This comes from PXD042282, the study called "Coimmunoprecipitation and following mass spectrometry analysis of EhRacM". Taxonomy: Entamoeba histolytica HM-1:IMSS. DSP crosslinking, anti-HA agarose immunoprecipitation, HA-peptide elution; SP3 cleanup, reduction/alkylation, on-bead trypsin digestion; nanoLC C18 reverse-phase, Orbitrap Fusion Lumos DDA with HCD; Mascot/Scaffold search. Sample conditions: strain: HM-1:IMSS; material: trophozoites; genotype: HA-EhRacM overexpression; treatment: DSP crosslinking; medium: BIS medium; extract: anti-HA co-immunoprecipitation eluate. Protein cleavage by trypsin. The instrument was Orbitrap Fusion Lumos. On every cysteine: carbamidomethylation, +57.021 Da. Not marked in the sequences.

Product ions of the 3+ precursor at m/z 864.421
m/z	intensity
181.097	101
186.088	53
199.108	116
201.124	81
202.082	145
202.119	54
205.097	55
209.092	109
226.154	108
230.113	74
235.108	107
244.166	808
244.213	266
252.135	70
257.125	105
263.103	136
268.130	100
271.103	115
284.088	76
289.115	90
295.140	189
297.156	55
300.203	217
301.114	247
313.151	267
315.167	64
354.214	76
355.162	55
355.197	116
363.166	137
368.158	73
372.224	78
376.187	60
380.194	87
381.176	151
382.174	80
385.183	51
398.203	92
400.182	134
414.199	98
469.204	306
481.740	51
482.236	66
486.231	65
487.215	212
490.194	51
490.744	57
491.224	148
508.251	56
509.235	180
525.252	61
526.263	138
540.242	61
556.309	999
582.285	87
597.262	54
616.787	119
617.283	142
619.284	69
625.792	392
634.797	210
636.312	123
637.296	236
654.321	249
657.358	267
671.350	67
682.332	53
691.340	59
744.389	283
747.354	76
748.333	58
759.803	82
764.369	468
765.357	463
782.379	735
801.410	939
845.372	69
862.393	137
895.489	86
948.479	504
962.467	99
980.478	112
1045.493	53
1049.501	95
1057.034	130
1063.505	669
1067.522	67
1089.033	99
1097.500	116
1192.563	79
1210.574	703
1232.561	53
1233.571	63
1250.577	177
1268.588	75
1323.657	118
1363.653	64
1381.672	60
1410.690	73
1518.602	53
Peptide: QPATQQQPTSNSLFDFGSTPSQPK - high, 99%
Mods: none
Formula: C112H171N31O40
Theoretical neutral mass: 2590.2300 Da
Explained intensity: 74%
From protein: ENTH domain-containing protein (EHI_176980, C4LY23)
Residues: 305-328
Protein's organism: Entamoeba histolytica
Measured neutral mass: 2590.241 Da
Assigned peaks:
  244.166 y2
  372.224 y3
  556.309 y5
  657.358 y6
  744.389 y7
  801.410 y8
  948.479 y9
  1063.505 y10
  1210.574 y11
  1323.657 y12
  1410.690 y13
  297.156 b3
  398.203 b4
  526.263 b5
  654.321 b6
  782.379 b7
  980.478 b9
  1067.522 b10
  1268.588 b12
  1381.672 b13
  226.154 y2-H2O
  354.214 y3-H2O
  355.197 y3-NH3
  1045.493 y10-H2O
  1192.563 y11-H2O
  209.092 b2-NH3
  380.194 b4-H2O
  381.176 b4-NH3
  508.251 b5-H2O
  509.235 b5-NH3
  636.312 b6-H2O
  637.296 b6-NH3
  764.369 b7-H2O
  765.357 b7-NH3
  962.467 b9-H2O
  1049.501 b10-H2O
  1250.577 b12-H2O
  1363.653 b13-H2O
  181.097 int(PT-H2O)
  199.108 int(PT)
  201.124 int(SL)
  202.082 int(SN)
  202.119 int(TQ-CO)
  205.097 int(FG)
  230.113 int(TQ)
  235.108 int(FD-CO)
  257.125 int(QQ)
  263.103 int(FD)
  271.103 int(SNS-H2O)
  289.115 int(SNS)
  295.140 int(PSQ-H2O)
  313.151 int(PSQ)
  315.167 int(NSL)
  376.187 int(LFD)
  385.183 int(QQQ)
  400.182 int(PTSN)
  414.199 int(QPTS)
  482.236 int(QQQP)
  486.231 int(TQQQ)
  487.215 int(PTSNS)